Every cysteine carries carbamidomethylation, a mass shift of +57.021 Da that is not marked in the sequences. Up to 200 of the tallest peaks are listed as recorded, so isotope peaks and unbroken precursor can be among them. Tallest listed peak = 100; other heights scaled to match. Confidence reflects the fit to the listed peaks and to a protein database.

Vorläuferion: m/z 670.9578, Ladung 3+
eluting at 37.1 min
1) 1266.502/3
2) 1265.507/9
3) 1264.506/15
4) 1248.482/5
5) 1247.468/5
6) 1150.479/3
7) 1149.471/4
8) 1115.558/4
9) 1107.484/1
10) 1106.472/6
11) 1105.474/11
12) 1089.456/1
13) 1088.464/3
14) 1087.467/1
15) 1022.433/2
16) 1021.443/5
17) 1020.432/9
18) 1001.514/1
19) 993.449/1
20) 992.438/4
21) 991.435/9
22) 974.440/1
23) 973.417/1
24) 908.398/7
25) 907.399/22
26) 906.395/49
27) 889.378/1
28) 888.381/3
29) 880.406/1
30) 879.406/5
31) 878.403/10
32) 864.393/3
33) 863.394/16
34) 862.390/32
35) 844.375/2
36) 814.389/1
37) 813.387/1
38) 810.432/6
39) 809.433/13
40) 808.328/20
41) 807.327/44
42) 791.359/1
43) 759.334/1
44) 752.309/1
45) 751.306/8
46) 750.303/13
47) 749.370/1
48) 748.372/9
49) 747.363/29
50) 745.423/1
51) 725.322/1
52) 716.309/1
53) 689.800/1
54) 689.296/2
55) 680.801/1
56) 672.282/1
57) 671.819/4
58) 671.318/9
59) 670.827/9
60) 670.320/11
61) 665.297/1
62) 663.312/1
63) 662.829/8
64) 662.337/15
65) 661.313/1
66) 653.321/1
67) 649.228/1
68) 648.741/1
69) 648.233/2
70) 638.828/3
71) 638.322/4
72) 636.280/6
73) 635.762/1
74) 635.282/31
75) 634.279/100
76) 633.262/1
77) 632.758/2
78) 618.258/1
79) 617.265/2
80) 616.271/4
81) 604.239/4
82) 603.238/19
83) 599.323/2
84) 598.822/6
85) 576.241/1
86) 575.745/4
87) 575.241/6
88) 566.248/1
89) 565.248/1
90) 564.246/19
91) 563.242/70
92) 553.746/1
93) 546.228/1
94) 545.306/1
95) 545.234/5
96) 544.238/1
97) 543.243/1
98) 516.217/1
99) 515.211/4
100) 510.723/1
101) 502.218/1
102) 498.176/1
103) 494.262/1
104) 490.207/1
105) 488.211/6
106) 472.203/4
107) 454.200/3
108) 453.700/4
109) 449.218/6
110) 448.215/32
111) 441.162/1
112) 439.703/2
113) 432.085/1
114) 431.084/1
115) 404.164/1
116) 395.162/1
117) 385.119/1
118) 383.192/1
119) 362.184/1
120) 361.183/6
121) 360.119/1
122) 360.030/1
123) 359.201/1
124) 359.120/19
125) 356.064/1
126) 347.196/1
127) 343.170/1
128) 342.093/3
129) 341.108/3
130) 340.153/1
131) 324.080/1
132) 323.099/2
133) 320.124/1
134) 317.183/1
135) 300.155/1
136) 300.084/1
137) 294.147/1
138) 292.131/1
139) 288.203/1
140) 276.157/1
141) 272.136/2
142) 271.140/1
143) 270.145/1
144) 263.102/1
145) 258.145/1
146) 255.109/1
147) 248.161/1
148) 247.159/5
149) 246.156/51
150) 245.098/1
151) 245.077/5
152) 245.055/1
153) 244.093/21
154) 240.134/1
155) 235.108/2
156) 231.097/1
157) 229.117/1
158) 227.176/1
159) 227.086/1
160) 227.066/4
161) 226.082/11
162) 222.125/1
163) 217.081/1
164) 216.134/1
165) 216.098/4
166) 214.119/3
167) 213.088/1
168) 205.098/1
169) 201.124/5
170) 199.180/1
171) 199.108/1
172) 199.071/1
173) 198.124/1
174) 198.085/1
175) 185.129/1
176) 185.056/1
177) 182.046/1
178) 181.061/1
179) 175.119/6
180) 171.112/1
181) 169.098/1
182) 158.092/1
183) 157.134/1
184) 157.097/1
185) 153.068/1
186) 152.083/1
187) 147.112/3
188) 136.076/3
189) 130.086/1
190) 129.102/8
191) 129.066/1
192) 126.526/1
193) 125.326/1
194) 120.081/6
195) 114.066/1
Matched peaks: y6 at 634.279, y5 at 563.242, y2 at 246.156, b8 at 906.395, b7 at 807.327, y8 at 862.390, y4 at 448.215, y6 isotope at 635.282, y7 at 747.363, b8 isotope at 907.399, int(NE) at 244.093, b7 isotope at 808.328, y5 isotope at 564.246, b5 at 603.238, int(NED) at 359.120, y8 isotope at 863.394, b11 at 1264.506, b6 at 750.303, y10 at 1105.474, int(NE-H2O) at 226.082, a8 at 878.403, y9 at 991.435, b9 at 1020.432, b11 isotope at 1265.507, y7 isotope at 748.372, int(GV-CO) at 129.102, b6 isotope at 751.306, b8 2nd isotope at 908.398, b4 at 488.211, y4 isotope at 449.218, y1 at 175.119, y3 at 361.183, immonium F at 120.081, y10 isotope at 1106.472, b10^2+ at 575.241, y6 2nd isotope at 636.280, y2 isotope at 247.159, b9 isotope at 1021.443, int(ED) at 245.077, y5-H2O at 545.234, int(DL-CO) at 201.124, a8 isotope at 879.406, b5 isotope at 604.239, int(ED-H2O) at 227.066, b10^2+ isotope at 575.745, y6-H2O at 616.271, a9 at 992.438, b10 at 1149.471, y4-NH3^2+ at 216.098, int(NEDL) at 472.203, b8^2+ at 453.700, b8^2+ isotope at 454.200, int(NED-H2O) at 341.108, int(VN) at 214.119, y8 2nd isotope at 864.393, b8-H2O at 888.381, b11 2nd isotope at 1266.502, b10 isotope at 1150.479, y8-H2O at 844.375, int(DF-CO) at 235.108, b2 at 272.136, b11^2+ at 632.758, b12^2+ at 689.296, y9-H2O at 973.417, y7 2nd isotope at 749.370, y5 2nd isotope at 565.248, y10-H2O at 1087.467, int(SE-H2O) at 199.071, b13-NH3^2+ at 716.309, b11^2+ isotope at 633.262, b8-H2O isotope at 889.378, a9 isotope at 993.449, int(LA) at 185.129, b7-H2O^2+ at 395.162, int(GVN) at 271.140, int(NE) isotope at 245.098, y10 2nd isotope at 1107.484, b9^2+ at 510.723, int(FG) at 205.098, int(DL) at 229.117, y2 2nd isotope at 248.161, int(DFG) at 320.124, a8 2nd isotope at 880.406, b12^2+ isotope at 689.800, int(GV) at 157.097, b6 2nd isotope at 752.309, int(DLA) at 300.155, b10^2+ 2nd isotope at 576.241, y3 isotope at 362.184, b7^2+ at 404.164, int(LA-CO) at 157.134, int(DF) at 263.102, int(NE-H2O) isotope at 227.086, int(SE) at 217.081, y10-H2O^2+ at 544.238, y1-NH3 at 158.092, y3-H2O at 343.170, b2-NH3 at 255.109
Match: DRSEDFGVNEDLADSDAR
P(correct): 0.99
Mods: none
Chemical formula: C80H123N25O36
Organism: Homo sapiens
Neutral mass: 2009.852 Da
Stretches of unproven order: D1-R2, S3-E4

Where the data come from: Origin (species): Homo sapiens. The spectra were recorded with HCD fragmentation.